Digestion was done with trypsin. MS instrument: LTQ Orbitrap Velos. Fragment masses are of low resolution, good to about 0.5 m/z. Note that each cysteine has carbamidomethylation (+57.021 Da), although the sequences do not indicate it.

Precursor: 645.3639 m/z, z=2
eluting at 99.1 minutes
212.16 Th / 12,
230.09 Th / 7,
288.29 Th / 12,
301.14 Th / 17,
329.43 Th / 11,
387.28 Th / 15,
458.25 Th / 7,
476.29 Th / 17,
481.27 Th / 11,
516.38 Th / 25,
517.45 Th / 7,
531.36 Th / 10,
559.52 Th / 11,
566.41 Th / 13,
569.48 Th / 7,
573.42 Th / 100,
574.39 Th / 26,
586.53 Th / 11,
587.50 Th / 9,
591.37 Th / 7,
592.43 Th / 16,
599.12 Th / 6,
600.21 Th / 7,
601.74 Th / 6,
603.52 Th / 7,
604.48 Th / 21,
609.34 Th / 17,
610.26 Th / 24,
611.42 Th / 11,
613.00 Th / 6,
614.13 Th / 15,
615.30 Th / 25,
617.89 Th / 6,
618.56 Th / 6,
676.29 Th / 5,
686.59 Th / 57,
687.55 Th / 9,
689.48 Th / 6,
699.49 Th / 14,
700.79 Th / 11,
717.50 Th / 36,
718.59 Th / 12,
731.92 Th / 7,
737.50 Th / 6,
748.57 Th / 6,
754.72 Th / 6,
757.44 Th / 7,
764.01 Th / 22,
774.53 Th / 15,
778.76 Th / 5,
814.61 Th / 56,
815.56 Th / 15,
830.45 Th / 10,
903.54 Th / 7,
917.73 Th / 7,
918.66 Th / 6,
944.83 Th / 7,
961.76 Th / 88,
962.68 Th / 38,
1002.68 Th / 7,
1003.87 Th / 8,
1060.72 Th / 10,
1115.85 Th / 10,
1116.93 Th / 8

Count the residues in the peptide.
Length: 12 residues.

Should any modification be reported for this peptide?
No, none to report.

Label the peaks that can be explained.
212.16 b3-H2O; 230.09 b3; 288.29 y2; 329.43 b4; 387.28 y3; 458.25 b5-H2O; 476.29 b5; 516.38 y4; 517.45 y4 isotope; 566.41 y10++; 573.42 y5; 574.39 y5 isotope; 604.48 b6; 686.59 y6; 687.55 y6 isotope; 689.48 a7; 699.49 b7-H2O; 717.50 b7; 718.59 b7 isotope; 757.44 b8-NH3; 774.53 b8; 814.61 y7; 815.56 y7 isotope; 903.54 b9; 961.76 y8; 962.68 y8 isotope; 1002.68 b10; 1060.72 y9; 1115.85 b11; 1116.93 b11 isotope

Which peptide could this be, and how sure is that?
ASAVFQLGEVLR
Certainty: 99%

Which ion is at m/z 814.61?
The ion y7 gives the peak at m/z 814.61; it corresponds to the last 7 residues (QLGEVLR), charge 1+.

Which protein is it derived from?
Zona pellucida sperm-binding protein 3 (A0A8V0ZJ05), residues 213 to 224.

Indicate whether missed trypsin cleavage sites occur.
There are none.

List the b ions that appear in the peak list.
b3, b4, b5, b6, b7, b8, b9, b10 and b11.